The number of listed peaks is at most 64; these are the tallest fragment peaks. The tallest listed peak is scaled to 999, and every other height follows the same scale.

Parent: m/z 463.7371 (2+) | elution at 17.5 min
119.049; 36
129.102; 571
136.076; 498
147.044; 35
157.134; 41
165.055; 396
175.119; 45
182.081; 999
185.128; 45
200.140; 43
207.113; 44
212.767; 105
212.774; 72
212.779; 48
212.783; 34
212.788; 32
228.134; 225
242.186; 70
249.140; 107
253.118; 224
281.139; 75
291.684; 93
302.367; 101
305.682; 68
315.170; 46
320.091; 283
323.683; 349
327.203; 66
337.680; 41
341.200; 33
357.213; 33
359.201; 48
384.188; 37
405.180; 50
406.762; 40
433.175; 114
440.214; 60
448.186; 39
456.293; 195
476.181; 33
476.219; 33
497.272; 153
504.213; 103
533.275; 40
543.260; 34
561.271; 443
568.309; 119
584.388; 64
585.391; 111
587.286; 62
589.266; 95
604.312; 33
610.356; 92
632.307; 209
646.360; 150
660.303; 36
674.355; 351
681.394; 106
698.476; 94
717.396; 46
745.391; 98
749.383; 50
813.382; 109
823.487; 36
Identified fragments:
- 182.081: y1
- 253.118: y2
- 813.382: y7
- 242.186: b2
- 357.213: b3
- 561.271: b5
- 281.139: b5^2
- 674.355: b6
- 337.680: b6^2
- 745.391: b7
- 749.383: y7-CH4SO
- 497.272: b5-CH4SO
- 543.260: b5-H2O
- 610.356: b6-CH4SO
- 681.394: b7-CH4SO
- 533.275: a5
- 646.360: a6
- 717.396: a7
- 320.091: internal DGM(+15.99)
- 433.175: internal DGM(+15.99)I
- 448.186: internal KDGM(+15.99)
- 136.076: immonium Y
Best candidate: IKDGM(+15.99)IAY (99%)
Modified residues: oxidation on M5
Formula: C41H67N9O13S
Theoretical neutral mass: 925.4579 Da
Mass error: +1.9 ppm
Matched intensity: 50%
Backbone bonds with an ion: 6 of 7
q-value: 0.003
Neutral mass: 925.460 Da
Termini: one end was not made by the enzyme
Residues the ladder does not order: G4-M5

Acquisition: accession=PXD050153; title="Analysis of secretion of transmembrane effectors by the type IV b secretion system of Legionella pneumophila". The sample was obtained from Legionella pneumophila. The peptides come from proteins digested with trypsin. Instrument used: Q Exactive. Fragmentation used: HCD.